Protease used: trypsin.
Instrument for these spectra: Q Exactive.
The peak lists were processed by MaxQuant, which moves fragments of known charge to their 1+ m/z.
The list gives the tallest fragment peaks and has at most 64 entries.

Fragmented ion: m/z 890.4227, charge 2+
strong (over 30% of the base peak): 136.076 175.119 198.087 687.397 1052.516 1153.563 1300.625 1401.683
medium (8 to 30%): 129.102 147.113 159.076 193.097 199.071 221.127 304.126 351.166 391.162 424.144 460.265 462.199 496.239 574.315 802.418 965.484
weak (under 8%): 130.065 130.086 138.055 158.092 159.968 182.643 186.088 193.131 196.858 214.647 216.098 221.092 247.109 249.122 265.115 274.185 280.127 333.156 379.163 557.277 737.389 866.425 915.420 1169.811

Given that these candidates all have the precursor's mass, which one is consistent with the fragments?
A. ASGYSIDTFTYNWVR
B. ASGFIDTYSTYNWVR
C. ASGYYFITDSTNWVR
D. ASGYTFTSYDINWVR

The answer is ASGYTFTSYDINWVR, option D.

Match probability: 0.99
Labelled peaks:
y1 175.119
y2 274.185
y3 460.265
y4 574.315
y5 687.397
y6 802.418
y7 965.484
y8 1052.516
y9 1153.563
y10 1300.625
y11 1401.683
b2 159.076
b3 216.098
b4 379.163
y1-NH3 158.092
y4-NH3 557.277
b3-H2O 198.087
b5-H2O 462.199
a4 351.166
int. GY-CO 193.097
int. GY 221.092
int. TF-CO 221.127
int. TF 249.122
immonium Y 136.076